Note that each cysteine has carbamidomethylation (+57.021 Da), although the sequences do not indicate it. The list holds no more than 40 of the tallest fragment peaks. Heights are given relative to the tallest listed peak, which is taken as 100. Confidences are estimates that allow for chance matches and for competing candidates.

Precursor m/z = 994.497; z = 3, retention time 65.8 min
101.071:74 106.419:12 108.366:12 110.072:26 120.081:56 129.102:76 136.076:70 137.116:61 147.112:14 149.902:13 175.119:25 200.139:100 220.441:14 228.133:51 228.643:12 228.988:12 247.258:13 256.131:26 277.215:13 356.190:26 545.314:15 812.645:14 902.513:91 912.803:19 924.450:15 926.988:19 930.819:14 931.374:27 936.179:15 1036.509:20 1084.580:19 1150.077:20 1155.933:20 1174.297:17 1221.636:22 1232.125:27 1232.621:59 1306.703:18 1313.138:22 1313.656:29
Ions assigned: 175.119: y1 +R, 545.314: y4 +WLA, 902.513: y7 +PFL, 1232.125: y20^2, 1313.656: y21^2 +Y, 228.133: b2 +NL, 356.190: b3 +Q, 1084.580: y18-NH3^2, 200.139: a2, 101.071: Imm-Q, 120.081: Imm-F, 136.076: Imm-Y, 1232.621: y20^2+i
Sequence: NLQYYDISAKSN[Deamidated]YNFEKPFLWLAR, probability 60%; else NLQYYDISAKSNYN[Deamidated]FEKPFLWLAR, probability 30%
Protein match: GTP-binding nuclear protein Ran (RAN, P62826); Protein positions: 143-166; Protein's organism: Homo sapiens; Neutral mass: 2980.469 Da

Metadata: The specimen is from Homo sapiens. enzyme=trypsin. The peptide ions were fragmented by HCD.